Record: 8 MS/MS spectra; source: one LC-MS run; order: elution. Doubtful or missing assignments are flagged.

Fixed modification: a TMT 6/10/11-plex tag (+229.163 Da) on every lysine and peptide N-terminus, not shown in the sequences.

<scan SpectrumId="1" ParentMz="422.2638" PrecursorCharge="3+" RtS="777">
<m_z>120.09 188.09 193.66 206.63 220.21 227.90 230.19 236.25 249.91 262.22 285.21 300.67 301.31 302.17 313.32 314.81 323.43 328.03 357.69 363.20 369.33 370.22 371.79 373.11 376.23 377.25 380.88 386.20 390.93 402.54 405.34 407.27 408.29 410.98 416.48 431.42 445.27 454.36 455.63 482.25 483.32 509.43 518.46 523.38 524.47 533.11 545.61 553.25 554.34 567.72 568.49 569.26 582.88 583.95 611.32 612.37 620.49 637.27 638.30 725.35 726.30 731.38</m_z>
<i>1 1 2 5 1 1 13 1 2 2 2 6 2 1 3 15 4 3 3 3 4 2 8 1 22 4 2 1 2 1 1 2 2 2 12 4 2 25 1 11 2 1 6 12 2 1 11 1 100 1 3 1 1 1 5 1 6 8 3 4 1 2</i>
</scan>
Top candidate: REIGGFK
Conf.: 40%
Identified fragments:
376.23	y1
523.38	y2
637.27	y4
193.66	b1 2+
314.81	b3 2+
371.79	b5 2+
611.32	b3-NH3
416.48	p-H2O 3+
377.25	y1 iso1
524.47	y2 iso1
612.37	b3-NH3 iso1
638.30	y4 iso1

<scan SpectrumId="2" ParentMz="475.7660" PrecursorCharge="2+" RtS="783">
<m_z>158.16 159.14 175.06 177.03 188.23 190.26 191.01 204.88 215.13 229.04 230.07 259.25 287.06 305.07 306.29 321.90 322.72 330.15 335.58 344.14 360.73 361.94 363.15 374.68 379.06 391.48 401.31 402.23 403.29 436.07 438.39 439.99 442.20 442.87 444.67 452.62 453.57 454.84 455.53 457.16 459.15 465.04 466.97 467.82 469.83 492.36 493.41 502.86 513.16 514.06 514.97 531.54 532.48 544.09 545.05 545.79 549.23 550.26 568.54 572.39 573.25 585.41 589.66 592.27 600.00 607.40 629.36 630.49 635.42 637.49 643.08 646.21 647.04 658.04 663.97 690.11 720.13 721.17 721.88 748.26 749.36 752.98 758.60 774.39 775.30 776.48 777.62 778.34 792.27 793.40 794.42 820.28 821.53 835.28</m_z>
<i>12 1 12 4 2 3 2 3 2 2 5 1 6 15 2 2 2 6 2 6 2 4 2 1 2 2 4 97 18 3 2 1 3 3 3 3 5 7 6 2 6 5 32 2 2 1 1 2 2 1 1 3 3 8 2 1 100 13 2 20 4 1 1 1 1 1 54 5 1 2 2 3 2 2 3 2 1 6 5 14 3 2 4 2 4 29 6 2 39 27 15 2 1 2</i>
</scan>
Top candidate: GDGLGFR
Conf.: 99%
Precursor error: -1.0 ppm
Protein match: Sarcoplasmic reticulum histidine-rich calcium-binding protein (HRC, P23327)
Residues: 32-38
Organism: Homo sapiens
Identified fragments:
175.06	y1
379.06	y3
549.23	y5
287.06	b1
402.23	b2
459.15	b3
572.39	b4
629.36	b5
776.48	b6
158.16	y1-NH3
305.07	y2-NH3
466.97	p-H2O 2+
403.29	b2 iso1
550.26	y5 iso1
573.25	b4 iso1
630.49	b5 iso1
777.62	b6 iso1

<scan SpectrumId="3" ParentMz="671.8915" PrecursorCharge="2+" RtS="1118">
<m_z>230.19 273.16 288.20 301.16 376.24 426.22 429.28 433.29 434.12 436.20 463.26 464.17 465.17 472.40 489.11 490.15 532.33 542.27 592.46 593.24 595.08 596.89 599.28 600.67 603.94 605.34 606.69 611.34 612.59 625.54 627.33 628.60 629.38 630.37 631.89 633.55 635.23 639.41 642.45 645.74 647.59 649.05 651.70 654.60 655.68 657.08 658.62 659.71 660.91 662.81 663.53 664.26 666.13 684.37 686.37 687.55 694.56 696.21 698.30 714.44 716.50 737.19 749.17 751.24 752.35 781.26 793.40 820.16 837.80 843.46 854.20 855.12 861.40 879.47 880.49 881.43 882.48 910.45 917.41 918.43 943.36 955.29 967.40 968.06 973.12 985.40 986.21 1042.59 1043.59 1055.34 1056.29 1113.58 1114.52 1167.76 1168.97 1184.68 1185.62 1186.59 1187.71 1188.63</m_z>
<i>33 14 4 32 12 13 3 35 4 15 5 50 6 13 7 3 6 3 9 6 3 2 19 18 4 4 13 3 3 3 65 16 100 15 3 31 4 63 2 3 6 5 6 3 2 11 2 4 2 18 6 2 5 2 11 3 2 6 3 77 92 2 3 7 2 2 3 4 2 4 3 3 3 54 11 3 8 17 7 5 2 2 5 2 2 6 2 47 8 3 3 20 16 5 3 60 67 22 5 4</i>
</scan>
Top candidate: AYYSPVGK
Conf.: 99%
Precursor error: -1.0 ppm
Protein match: Disintegrin and metalloproteinase domain-containing protein 17 (ADAM17, P78536)
Residues: 368-375
Organism: Homo sapiens
Identified fragments:
376.24	y1
433.29	y2
532.33	y3
629.38	y4
716.50	y5
879.47	y6
1042.59	y7
301.16	b1
464.17	b2
627.33	b3
714.44	b4
910.45	b6
967.40	b7
611.34	y4-H2O
861.40	y6-H2O
793.40	b5-H2O
273.16	a1
436.20	a2
599.28	a3
686.37	a4
882.48	a6
662.81	p-H2O 2+
434.12	y2 iso1
465.17	b2 iso1
630.37	y4 iso1
880.49	y6 iso1
1043.59	y7 iso1

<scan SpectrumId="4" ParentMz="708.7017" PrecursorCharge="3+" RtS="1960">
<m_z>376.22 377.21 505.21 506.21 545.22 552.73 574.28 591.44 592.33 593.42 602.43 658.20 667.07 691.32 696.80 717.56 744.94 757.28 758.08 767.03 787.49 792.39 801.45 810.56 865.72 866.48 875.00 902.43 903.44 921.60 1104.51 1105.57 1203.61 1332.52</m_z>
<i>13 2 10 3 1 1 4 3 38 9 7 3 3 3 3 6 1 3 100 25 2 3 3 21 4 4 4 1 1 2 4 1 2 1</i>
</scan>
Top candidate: SEVIEDSDVETVSEK
Conf.: 99%
Precursor error: -2.6 ppm
Protein match: N-acetyltransferase ESCO2 (ESCO2, Q56NI9)
Residues: 238-252
Organism: Homo sapiens
Identified fragments:
376.22	y1
505.21	y2
592.33	y3
691.32	y4
792.39	y5
921.60	y6
545.22	b3
787.49	b5
902.43	b6
1104.51	b8
1203.61	b9
602.43	b9 2+
1332.52	b10
717.56	b11 2+
767.03	b12 2+
810.56	b13 2+
875.00	b14 2+
574.28	y3-H2O
758.08	b12-H2O 2+
801.45	b13-H2O 2+
377.21	y1 iso1
506.21	y2 iso1
593.42	y3 iso1
1105.57	b8 iso1

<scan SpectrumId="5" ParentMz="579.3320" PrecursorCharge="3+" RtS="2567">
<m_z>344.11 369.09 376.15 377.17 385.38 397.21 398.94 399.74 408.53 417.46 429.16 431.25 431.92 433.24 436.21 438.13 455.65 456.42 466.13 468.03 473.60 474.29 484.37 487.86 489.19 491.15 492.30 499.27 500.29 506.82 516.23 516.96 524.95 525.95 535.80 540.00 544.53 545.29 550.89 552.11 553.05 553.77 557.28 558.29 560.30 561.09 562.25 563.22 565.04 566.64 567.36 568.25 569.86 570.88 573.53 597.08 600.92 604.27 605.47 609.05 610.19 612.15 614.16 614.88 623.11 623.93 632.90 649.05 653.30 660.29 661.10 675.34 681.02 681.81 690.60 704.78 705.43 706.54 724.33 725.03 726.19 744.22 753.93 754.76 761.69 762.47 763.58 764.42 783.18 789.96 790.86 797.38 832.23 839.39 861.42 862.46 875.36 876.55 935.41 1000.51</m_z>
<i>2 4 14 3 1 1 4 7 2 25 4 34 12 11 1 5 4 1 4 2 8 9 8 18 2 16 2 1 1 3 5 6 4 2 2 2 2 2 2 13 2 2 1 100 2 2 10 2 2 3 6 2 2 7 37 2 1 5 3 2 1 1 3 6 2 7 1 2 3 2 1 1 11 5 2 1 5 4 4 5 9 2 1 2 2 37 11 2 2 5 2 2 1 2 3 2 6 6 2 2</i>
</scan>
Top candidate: AYM[Oxidation]LHIGTLDK
Conf.: 85%
Precursor error: -0.1 ppm
Protein match: Proline-serine-threonine phosphatase-interacting protein 2 (PSTPIP2, Q9H939)
Residues: 190-200
Organism: Homo sapiens
Identified fragments:
376.15	y1
491.15	y2
604.27	y3
705.43	y4
762.47	y5
875.36	y6
724.33	b4
861.42	b5
431.25	b5 2+
487.86	b6 2+
681.02	b10 2+
474.29	y2-NH3
573.53	p-H2O 3+
377.17	y1 iso1
492.30	y2 iso1
763.58	y5 iso1

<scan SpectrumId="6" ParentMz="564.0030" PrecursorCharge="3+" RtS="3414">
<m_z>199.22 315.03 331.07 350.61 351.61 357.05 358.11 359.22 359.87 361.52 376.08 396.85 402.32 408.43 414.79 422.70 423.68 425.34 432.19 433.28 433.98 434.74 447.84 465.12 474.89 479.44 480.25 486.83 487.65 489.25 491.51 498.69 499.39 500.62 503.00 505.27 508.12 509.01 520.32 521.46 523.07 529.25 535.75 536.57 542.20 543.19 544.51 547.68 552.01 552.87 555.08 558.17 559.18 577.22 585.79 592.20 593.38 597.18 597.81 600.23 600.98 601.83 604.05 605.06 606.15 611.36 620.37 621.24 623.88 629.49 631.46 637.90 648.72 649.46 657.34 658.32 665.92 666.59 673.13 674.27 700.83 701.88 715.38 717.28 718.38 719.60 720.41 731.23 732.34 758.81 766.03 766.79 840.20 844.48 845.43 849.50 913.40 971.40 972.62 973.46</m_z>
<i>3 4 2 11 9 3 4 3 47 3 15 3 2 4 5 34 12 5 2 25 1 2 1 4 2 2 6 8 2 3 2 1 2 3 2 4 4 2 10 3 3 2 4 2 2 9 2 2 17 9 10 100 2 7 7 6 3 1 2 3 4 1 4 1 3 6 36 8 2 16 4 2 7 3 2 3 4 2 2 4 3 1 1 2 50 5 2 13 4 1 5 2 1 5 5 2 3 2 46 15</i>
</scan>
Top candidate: unknown

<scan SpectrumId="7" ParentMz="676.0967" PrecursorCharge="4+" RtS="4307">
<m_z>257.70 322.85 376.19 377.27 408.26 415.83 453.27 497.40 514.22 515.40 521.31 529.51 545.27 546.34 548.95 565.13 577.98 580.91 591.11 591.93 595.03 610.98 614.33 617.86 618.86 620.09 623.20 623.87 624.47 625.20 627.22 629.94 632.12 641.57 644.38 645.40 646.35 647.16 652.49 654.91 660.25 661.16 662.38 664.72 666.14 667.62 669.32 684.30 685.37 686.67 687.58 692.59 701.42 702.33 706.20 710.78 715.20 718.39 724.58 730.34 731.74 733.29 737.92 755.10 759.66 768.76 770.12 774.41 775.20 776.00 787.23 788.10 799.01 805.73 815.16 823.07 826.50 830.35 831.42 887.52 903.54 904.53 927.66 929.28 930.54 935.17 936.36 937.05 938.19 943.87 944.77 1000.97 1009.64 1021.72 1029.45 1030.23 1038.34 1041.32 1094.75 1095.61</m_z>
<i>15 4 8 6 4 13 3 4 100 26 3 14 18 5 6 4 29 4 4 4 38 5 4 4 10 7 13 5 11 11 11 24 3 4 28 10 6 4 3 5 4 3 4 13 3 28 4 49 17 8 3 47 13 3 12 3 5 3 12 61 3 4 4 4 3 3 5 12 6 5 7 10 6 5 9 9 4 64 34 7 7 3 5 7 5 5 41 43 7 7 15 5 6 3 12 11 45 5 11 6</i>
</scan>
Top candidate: FPAVGEPNIQQYAQNMGLPQNR
Conf.: 99%
Precursor error: -2.5 ppm
Protein match: UDP-N-acetylglucosamine--peptide N-acetylglucosaminyltransferase 110 kDa subunit (OGT, O15294)
Residues: 878-899
Organism: Homo sapiens
Identified fragments:
514.22	y4
257.70	y4 2+
627.22	y5
684.30	y6
529.51	y9 2+
774.41	y13 2+
936.36	y16 2+
1029.45	y18 2+
545.27	b3
644.38	b4
701.42	b5
830.35	b6
415.83	b6 2+
706.20	b11 2+
823.07	b13 2+
1038.34	b17 2+
1094.75	b18 2+
515.40	y4 iso1
546.34	b3 iso1
645.40	b4 iso1
685.37	y6 iso1
702.33	b5 iso1
831.42	b6 iso1

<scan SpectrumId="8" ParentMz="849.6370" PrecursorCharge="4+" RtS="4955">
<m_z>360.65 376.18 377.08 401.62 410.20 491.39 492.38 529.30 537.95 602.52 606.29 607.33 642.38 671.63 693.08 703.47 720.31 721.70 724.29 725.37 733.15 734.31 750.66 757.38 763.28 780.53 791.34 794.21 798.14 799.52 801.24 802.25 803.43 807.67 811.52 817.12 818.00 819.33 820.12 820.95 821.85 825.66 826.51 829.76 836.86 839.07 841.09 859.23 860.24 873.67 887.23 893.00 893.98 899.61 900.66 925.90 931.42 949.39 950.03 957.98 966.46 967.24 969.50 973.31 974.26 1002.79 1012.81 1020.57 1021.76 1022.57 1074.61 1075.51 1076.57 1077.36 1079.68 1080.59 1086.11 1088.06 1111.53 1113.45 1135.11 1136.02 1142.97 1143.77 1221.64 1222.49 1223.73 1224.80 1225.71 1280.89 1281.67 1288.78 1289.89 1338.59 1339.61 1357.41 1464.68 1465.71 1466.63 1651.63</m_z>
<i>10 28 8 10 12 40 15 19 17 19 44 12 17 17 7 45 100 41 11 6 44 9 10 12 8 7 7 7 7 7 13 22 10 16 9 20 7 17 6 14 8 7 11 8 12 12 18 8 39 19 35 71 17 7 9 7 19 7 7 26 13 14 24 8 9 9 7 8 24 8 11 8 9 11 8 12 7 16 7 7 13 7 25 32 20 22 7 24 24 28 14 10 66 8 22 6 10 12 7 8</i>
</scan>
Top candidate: WILDTDTFNEWM[Oxidation]NEEDYEVNDDK
Conf.: 99%
Precursor error: -1.2 ppm
Protein match: SWI/SNF complex subunit SMARCC2 (SMARCC2, Q8TAQ2)
Residues: 241-263
Organism: Homo sapiens
Identified fragments:
376.18	y1
491.39	y2
606.29	y3
720.31	y4
360.65	y4 2+
819.33	y5
410.20	y5 2+
1111.53	y7
873.67	y12 2+
966.46	y13 2+
1088.06	y15 2+
529.30	b2
642.38	b3
757.38	b4
1074.61	b7
1221.64	b8
1464.68	b10
899.61	b12 2+
1142.97	b16 2+
1224.80	b17 2+
931.42	y6-NH3
817.12	b11-H2O 2+
1076.57	b15-H2O 2+
377.08	y1 iso1
492.38	y2 iso1
607.33	y3 iso1
1075.51	b7 iso1

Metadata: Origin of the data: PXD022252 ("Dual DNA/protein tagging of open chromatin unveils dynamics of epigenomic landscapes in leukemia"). The specimen is from Homo sapiens. The sample was digested using trypsin. Instrument used: LTQ Orbitrap. Fragmentation used: CID. Expect fragment mass errors of up to 0.5 m/z.